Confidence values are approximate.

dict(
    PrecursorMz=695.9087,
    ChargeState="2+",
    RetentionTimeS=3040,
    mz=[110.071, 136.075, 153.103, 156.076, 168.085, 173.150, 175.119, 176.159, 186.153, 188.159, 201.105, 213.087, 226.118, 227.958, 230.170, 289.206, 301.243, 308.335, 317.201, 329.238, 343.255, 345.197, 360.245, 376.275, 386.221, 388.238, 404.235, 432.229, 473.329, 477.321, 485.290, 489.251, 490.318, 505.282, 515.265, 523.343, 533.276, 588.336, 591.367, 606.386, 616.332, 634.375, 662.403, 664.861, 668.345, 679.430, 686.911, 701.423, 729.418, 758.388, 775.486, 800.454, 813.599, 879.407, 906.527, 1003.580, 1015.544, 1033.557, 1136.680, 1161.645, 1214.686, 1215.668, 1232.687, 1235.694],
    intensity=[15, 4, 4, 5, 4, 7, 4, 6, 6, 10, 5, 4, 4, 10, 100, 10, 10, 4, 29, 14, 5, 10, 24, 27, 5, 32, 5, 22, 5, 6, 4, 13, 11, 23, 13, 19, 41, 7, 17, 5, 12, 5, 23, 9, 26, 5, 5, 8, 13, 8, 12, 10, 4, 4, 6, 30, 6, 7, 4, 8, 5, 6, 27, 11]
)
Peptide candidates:
1. (+229.16)-SAPMLATNK(+229.16) | 0.99
Mods: a TMT 6/10/11-plex tag on the N-terminus and a TMT 6/10/11-plex tag on K9
Formula: C55[13C]8H109N13[15N]2O17S
Mass error: -2.0 ppm
Explained intensity: 48%
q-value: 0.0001
Protein match: Serine/threonine-protein phosphatase beta isoform (flw, P48462)
Protein positions: 320-328
Taxon: Drosophila melanogaster
Annotated peaks:
376.275  y1+ +K(+229.16)
490.318  y2+ +N
591.367  y3+ +T
662.403  y4+ +A
775.486  y5+ +L
906.527  y6+ +M
1003.580  y7+ +P
317.201  b1+ +(+229.16)-S
388.238  b2+ +A
485.290  b3+ +P
616.332  b4+ +M
729.418  b5+ +L
800.454  b6+ +A
1015.544  b8+ +TN
289.206  a1+
360.245  a2+
588.336  a4+
701.423  a5+
686.911  precursor-H2O++
230.170  tag ion

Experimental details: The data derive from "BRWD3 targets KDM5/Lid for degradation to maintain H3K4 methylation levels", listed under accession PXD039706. The analysed material came from Drosophila melanogaster. Recorded for this sample: material: embryos; time: 18-24 h after egg laying; extract: anti-HA immunoprecipitation; mixed conditions: BRWD3-HA IP and Oregon-R control IP, 3 replicates each. For digestion, trypsin was used. Note that the data were acquired on Orbitrap Fusion with HCD fragmentation.